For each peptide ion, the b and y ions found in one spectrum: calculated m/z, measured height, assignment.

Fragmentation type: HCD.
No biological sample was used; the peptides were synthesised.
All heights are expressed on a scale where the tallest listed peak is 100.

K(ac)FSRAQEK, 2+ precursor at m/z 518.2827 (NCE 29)
147.113 ... 98 = y1; 276.155 ... 43 = y2; 318.181 ... 9 = b2; 380.709 ... 11 = b6 2+; 405.213 ... 9 = b3; 445.230 ... 26 = b7 2+;
632.352 ... 8 = b5; 718.384 ... 73 = y6; 760.410 ... 67 = b6; 865.453 ... 34 = y7; 889.453 ... 100 = b7

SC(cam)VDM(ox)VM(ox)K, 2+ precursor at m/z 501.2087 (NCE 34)
147.113 ... 19 = y1; 248.070 ... 100 = b2; 294.148 ... 37 = y2; 347.138 ... 3 = b3; 377.677 ... 1 = y6 2+; 393.217 ... 16 = y3;
457.693 ... 9 = y7 2+; 462.165 ... 2 = b4; 540.252 ... 15 = y4; 655.279 ... 59 = y5; 708.269 ... 2 = b6; 754.347 ... 65 = y6;
914.378 ... 2 = y7

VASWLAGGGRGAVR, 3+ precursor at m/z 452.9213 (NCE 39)
171.113 ... 51 = b2; 175.119 ... 70 = y1; 258.145 ... 6 = b3; 274.187 ... 4 = y2; 308.188 ... 1 = y6 2+; 336.699 ... 4 = y7 2+;
345.224 ... 2 = y3; 365.209 ... 24 = y8 2+; 400.728 ... 78 = y9 2+; 402.246 ... 17 = y4; 457.270 ... 100 = y10 2+; 550.310 ... 32 = y11 2+;
593.826 ... 77 = y12 2+; 629.344 ... 43 = y13 2+; 672.390 ... 2 = y7; 729.411 ... 8 = y8; 800.449 ... 15 = y9; 913.533 ... 5 = y10;
1012.532 ... 2 = b11; 1083.569 ... 2 = b12

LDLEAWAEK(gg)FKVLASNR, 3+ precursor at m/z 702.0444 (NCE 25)
175.119 ... 2 = y1; 229.118 ... 17 = b2; 342.202 ... 13 = b3; 376.194 ... 3 = y3; 394.243 ... 2 = y7 2+; 447.231 ... 7 = y4;
467.777 ... 3 = y8 2+; 471.245 ... 13 = b4; 542.282 ... 11 = b5; 560.315 ... 14 = y5; 588.846 ... 8 = y9 2+; 653.367 ... 20 = y10 2+;
659.383 ... 14 = y6; 688.886 ... 55 = y11 2+; 723.375 ... 5 = b11 2+; 728.361 ... 8 = b6; 772.909 ... 8 = b12 2+; 781.926 ... 91 = y12 2+;
787.478 ... 2 = y7; 799.398 ... 4 = b7; 817.444 ... 100 = y13 2+; 829.451 ... 2 = b13 2+; 864.970 ... 1 = b14 2+; 881.965 ... 62 = y14 2+;
938.507 ... 37 = y15 2+; 996.021 ... 21 = y16 2+; 1317.647 ... 2 = b10

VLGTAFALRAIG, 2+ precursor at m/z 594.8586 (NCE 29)
189.123 ... 3 = y2; 213.160 ... 43 = b2; 270.181 ... 10 = b3; 371.229 ... 7 = b4; 416.262 ... 9 = y4; 442.266 ... 8 = b5;
465.282 ... 3 = b9 2+; 500.801 ... 9 = b10 2+; 529.346 ... 13 = y5; 545.324 ... 2 = y11 2+; 557.343 ... 1 = b11 2+; 589.334 ... 1 = b6;
600.383 ... 27 = y6; 660.372 ... 1 = b7; 747.451 ... 51 = y7; 818.488 ... 34 = y8; 919.536 ... 12 = y9; 929.557 ... 3 = b9;
976.557 ... 100 = y10; 1000.594 ... 10 = b10; 1089.641 ... 8 = y11

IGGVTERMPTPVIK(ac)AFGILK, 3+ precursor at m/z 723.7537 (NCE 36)
147.113 ... 74 = y1; 171.113 ... 68 = b2; 187.144 ... 59 = y3 2+; 228.134 ... 96 = b3; 260.197 ... 80 = y2; 430.302 ... 48 = y4;
577.371 ... 47 = y5; 648.408 ... 90 = y6; 713.394 ... 18 = b7; 818.513 ... 79 = y7; 844.435 ... 41 = b8; 922.029 ... 40 = y16 2+;
931.598 ... 100 = y8; 1028.585 ... 40 = y19 2+; 1030.666 ... 15 = y9; 1042.535 ... 83 = b10; 1127.719 ... 40 = y10; 1238.656 ... 39 = b12

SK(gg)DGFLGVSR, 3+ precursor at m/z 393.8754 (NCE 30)
175.119 ... 10 = y1; 262.151 ... 18 = y2; 266.166 ... 2 = y5 2+; 330.177 ... 2 = b2; 361.219 ... 11 = y3; 418.241 ... 100 = y4;
445.204 ... 3 = b3; 502.226 ... 3 = b4; 531.325 ... 15 = y5; 649.294 ... 20 = b5

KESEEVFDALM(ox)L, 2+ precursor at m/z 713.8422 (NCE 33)
132.102 ... 8 = y1; 258.145 ... 14 = b2; 279.137 ... 100 = y2; 345.177 ... 4 = b3; 392.221 ... 8 = y3; 425.203 ... 2 = b7 2+;
463.258 ... 2 = y4; 474.219 ... 6 = b4; 482.717 ... 15 = b8 2+; 518.235 ... 10 = b9 2+; 603.262 ... 15 = b5; 702.330 ... 35 = b6;
849.399 ... 12 = b7; 964.426 ... 28 = b8; 1035.463 ... 56 = b9; 1148.547 ... 30 = b10; 1295.582 ... 2 = b11

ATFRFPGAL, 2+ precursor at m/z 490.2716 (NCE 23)
132.102 ... 53 = y1; 173.092 ... 29 = b2; 203.139 ... 20 = y2; 260.160 ... 1 = y3; 312.169 ... 2 = b5 2+; 357.213 ... 32 = y4;
360.695 ... 6 = b6 2+; 389.206 ... 13 = b7 2+; 404.229 ... 12 = y7 2+; 424.724 ... 69 = b8 2+; 454.753 ... 17 = y8 2+; 476.262 ... 11 = b4;
504.282 ... 9 = y5; 660.383 ... 15 = y6; 777.404 ... 39 = b7; 807.451 ... 74 = y7; 848.441 ... 100 = b8; 908.499 ... 4 = y8

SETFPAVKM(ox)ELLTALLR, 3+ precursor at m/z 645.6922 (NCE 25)
217.082 ... 21 = b2; 318.130 ... 13 = b3; 343.732 ... 1 = y6 2+; 401.287 ... 5 = y3; 465.198 ... 3 = b4; 472.324 ... 9 = y4;
568.768 ... 5 = b10 2+; 573.372 ... 27 = y5; 602.360 ... 5 = y10 2+; 625.310 ... 9 = b11 2+; 651.894 ... 1 = y11 2+; 681.852 ... 1 = b12 2+;
686.456 ... 22 = y6; 732.356 ... 4 = b7; 735.939 ... 100 = y13 2+; 799.540 ... 3 = y7; 809.473 ... 22 = y14 2+; 859.997 ... 43 = y15 2+;
1075.618 ... 1 = y9; 1136.529 ... 2 = b10; 1249.613 ... 1 = b11